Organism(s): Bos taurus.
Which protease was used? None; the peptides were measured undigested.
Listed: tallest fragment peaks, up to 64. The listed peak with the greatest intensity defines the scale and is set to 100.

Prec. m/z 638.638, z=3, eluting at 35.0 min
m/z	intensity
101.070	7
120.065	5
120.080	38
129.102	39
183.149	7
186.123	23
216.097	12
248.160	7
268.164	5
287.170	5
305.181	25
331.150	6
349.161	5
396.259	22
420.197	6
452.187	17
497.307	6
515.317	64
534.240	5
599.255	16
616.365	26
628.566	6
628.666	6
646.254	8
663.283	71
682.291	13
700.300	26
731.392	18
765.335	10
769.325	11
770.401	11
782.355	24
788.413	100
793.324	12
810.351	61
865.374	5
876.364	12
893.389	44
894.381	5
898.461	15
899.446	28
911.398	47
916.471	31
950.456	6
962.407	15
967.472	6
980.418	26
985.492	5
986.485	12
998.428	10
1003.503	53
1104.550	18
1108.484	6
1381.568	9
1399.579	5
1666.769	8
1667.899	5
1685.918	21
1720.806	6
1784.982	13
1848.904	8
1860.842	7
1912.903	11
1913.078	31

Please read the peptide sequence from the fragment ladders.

From precursor m/z 638.638 and charge 3+, the neutral mass comes to 1912.892 Da.

Starting from water plus a proton (19.018), the y series reads from the C-terminus:
y1 120.065: +101.047 = T
y2 248.160: +128.095 = K
y3 305.181: +57.021 = G
y5 515.317: +210.136 = a gap that fits L/I + P (order open)
y6 616.365: +101.048 = T
y7 731.392: +115.027 = D
y8 788.413: +57.021 = G
y9 916.471: +128.058 = Q
y10 1003.503: +87.032 = S
y11 1104.550: +101.047 = T
The last y ion falls 809.35 short of MH+, which corresponds to unidentified residues

The b ladder begins at 1.007 (a proton) and is read from the N-terminus:
b(n) 349.161: +348.154 = unidentified residues
b(n) 420.197: +71.036 = A
b(n) 534.240: +114.043 = N
b(n) 663.283: +129.043 = E
b(n) 810.351: +147.068 = F
b(n) 911.398: +101.047 = T
b(n) 998.428: +87.030 = S
b(n) 1399.579: +401.151 = unidentified residues

So far the sequence reads (348.154 Da)ANEFTSQGDT(210.136 Da)GKT, with masses in place of the unread parts.

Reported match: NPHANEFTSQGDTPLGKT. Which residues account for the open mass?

NPH weighs 348.155, for the gap of 348.154.
PL weighs 210.137, for the gap of 210.136.
Total: 1912.892 Da calculated, 1912.892 Da from the precursor.

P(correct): 99%
Annotated peaks: {"101.07": "immonium Q", "120.07": "y1", "120.08": "immonium F", "186.12": "GK internal", "216.10": "SQ internal", "248.16": "y2", "268.16": "PLG internal", "287.17": "y3-H2O", "305.18": "y3", "331.15": "b3-H2O", "349.16": "b3", "396.26": "PLGK internal", "420.20": "b4", "452.19": "HANE internal", "497.31": "y5-H2O", "515.32": "y5", "534.24": "b5", "616.37": "y6", "646.25": "b6-NH3", "663.28": "b6", "700.30": "b13++", "731.39": "y7", "770.40": "y8-H2O", "782.36": "a7", "788.41": "y8", "793.32": "b7-NH3", "810.35": "b7", "893.39": "b8-H2O", "898.46": "y9-H2O", "899.45": "y9-NH3", "911.40": "b8", "916.47": "y9", "980.42": "b9-H2O", "985.49": "y10-H2O", "986.49": "y10-NH3", "998.43": "b9", "1003.50": "y10", "1104.55": "y11", "1108.48": "b10-H2O", "1381.57": "b13-H2O", "1399.58": "b13"}